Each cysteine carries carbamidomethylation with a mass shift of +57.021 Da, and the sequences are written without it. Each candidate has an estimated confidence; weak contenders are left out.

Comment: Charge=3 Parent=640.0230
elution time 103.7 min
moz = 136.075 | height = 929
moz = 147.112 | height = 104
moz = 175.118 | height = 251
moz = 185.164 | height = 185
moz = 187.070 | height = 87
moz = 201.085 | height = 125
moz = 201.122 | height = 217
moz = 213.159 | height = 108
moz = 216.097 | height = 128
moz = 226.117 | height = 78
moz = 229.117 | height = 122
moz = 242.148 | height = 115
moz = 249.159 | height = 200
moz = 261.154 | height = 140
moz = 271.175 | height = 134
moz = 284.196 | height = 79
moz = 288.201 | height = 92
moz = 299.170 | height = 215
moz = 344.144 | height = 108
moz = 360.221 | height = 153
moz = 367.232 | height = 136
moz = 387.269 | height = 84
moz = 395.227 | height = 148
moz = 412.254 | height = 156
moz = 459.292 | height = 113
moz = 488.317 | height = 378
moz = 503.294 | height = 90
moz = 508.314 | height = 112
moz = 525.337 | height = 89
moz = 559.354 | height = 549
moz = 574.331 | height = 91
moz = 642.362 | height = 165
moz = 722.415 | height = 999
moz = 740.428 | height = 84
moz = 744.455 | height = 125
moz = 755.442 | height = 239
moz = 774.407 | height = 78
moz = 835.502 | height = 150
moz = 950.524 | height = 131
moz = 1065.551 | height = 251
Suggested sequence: QGLLLSQLDDIYATVLR (confidence 99%)
Molecular formula: C86H144N22O27
Calculated monoisotopic mass: 1917.0571 Da
Error: -5.2 ppm
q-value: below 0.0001
Observed mass: 1917.047 Da
Peaks accounted for:
imm. Y	136.075
y1	175.118
internal VL-CO	185.164
internal LS	201.122
internal VL	213.159
internal SQ	216.097
internal LD	229.117
internal QL	242.148
a3	271.175
internal GLL	284.196
y2	288.201
b3	299.170
internal LDD	344.144
y3	387.269
b4-NH3	395.227
b4	412.254
y4	488.317
b5-NH3	508.314
b5	525.337
y5	559.354
y6	722.415
b7	740.428
y7	835.502
y8	950.524
y9	1065.551

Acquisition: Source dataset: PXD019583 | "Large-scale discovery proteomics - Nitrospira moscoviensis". This sample is of Nitrospira moscoviensis origin. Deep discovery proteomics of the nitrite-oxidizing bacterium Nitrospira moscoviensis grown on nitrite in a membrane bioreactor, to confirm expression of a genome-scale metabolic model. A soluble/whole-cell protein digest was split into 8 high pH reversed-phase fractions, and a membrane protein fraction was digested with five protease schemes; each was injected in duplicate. Sample details: run type: fraction series; strain: M-1; genome: NZ_CP011801.1; material: cells; medium: NOB mineral salts medium with nitrite; setting: membrane bioreactor, steady state; extract: soluble protein fraction, high pH reversed-phase fractionated; fraction: high pH fraction 6. The protease here was trypsin. Data acquired on Q Exactive.